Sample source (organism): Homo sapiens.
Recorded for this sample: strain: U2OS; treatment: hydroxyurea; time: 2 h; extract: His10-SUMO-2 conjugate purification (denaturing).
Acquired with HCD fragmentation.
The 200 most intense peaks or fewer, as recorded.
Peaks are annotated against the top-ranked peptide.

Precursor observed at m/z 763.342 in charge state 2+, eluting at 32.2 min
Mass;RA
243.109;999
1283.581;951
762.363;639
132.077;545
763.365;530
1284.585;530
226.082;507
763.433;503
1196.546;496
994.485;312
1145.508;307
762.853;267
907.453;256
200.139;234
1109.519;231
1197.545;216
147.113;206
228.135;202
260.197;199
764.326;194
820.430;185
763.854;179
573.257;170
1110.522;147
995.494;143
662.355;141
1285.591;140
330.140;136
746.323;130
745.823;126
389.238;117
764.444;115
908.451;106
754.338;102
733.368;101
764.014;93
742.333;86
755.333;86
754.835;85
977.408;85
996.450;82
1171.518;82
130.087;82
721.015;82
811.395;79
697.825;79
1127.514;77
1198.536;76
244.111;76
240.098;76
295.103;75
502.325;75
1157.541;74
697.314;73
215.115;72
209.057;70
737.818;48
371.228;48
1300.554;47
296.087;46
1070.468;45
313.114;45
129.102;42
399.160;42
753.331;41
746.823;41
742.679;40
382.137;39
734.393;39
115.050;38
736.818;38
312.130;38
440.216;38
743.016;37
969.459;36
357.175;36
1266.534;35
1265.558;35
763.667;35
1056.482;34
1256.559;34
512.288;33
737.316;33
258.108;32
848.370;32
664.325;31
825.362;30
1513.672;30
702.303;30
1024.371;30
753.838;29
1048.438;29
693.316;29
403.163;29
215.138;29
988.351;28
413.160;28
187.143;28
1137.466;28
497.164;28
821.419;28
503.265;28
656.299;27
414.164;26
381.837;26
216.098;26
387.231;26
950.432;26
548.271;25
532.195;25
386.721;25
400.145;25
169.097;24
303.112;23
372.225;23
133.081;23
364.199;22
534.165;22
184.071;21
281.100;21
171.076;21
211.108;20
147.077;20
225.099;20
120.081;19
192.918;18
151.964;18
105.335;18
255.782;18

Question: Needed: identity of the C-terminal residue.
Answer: The residue is lysine (K).

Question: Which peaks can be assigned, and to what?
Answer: y1-18 = 129.102, y1-17 = 130.087, y1 = 147.113, a2 = 215.115, internal-QS = 216.098, b2-18 = 225.099, b2-17 = 226.082, b2 = 243.109, b2 iso1 = 244.111, y2 = 260.197, b3-18 = 312.130, b3-17 = 313.114, b3 = 330.140, y3-18 = 371.228, y3 = 389.238, b4-18 = 399.160, b4-17 = 400.145, internal-C(+57.02)LE = 403.163, y4 = 502.325, b5 = 532.195, y5 = 662.355, y13-18^2+ = 697.314, precursor-18^2+ = 754.338, precursor-18^2+ iso1 = 754.835, precursor-18^2+ iso2 = 755.333, y7 = 820.430, y8 = 907.453, y8 iso1 = 908.451, y9 = 994.485, y9 iso1 = 995.494, b10 = 1024.371, y10 = 1109.519, y10 iso1 = 1110.522, b11 = 1137.466, y11 = 1196.546, y11 iso1 = 1197.545, y12-18 = 1265.558, y12-17 = 1266.534, y12 = 1283.581, y12 iso1 = 1284.585, y12 iso2 = 1285.591

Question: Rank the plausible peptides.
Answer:
* NQSSDSSSAC(+57.02)LEIK, 99%

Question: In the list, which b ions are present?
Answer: b2, b3, b5, b10 and b11.

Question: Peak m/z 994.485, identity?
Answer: At m/z 994.485 the ion is y9, which denotes the last 9 residues (SSSACLEIK), charge 1+.

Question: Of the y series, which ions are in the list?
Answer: y1, y2, y3, y4, y5, y7, y8, y9, y10, y11 and y12.